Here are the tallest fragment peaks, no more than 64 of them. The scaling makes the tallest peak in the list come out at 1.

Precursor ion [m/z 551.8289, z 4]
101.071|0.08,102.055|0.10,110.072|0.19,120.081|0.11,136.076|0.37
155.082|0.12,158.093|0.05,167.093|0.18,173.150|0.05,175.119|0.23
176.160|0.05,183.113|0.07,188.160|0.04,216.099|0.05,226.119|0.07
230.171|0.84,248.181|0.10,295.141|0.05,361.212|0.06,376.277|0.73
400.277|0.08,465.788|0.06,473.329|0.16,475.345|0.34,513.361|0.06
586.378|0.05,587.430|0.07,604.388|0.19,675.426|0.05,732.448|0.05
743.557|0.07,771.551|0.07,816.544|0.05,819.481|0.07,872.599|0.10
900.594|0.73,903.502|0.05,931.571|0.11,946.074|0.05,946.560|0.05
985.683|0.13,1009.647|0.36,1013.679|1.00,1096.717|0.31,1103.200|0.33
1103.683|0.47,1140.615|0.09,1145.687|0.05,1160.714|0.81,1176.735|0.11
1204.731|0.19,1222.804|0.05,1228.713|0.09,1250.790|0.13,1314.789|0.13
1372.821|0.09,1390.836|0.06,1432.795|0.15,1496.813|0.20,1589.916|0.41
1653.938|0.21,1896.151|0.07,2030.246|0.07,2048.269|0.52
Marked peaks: 102.055 E immonium | 216.099 int. GAS | 226.119 int. PGA | 230.171 intact tag | 376.277 y1+ | 475.345 y2+ | 586.378 y3-H2O+ | 587.430 b1+ | 604.388 y3+ | 675.426 y4+ | 732.448 y5+ | 743.557 a3+ | 771.551 b3+ | 819.481 y6+ | 872.599 a4+ | 900.594 b4+ | 985.683 a5+ | 1013.679 b5+ | 1096.717 b6-CH4SO+ | 1160.714 b6+ | 1250.790 b8-CH4SO+ | 1314.789 b8+
Best match: [+229.1629]-K[+229.1629]IAELM[+15.9949]PGASGAEVK[+229.1629]
Confidence: almost certain, 99%
Chemical formula: C89[13C]12H173N20[15N]3O28S; Calculated monoisotopic mass: 2203.2855 Da; Matched intensity: 51%; Protein's organism: Homo sapiens; Observed mass: 2203.286 Da

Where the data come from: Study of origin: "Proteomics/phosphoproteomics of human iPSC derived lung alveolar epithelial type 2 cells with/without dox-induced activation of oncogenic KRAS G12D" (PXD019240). The sample was taken from Homo sapiens. Tryptic digestion, TMT 10-plex labelling of eight samples, pooling, basic reversed-phase HPLC into 12 fractions; each fraction analysed directly for proteome and after phosphopeptide enrichment; HCD on Q Exactive HF-X; MaxQuant/Andromeda peak lists. The sample: strain: iPSC line with NKX2-1 GFP and SFTPC tdTomato reporters; material: iPSC-derived alveolar epithelial type 2 cells; genotype: doxycycline-inducible KRAS G12D in AAVS1; extract: whole proteome; tmt mix: doxycycline vs vehicle. Proteolytic enzyme: trypsin. MS instrument: Q Exactive HF-X. These are deconvoluted peaks, so an ion of higher charge, the precursor included, can appear at its 1+ m/z.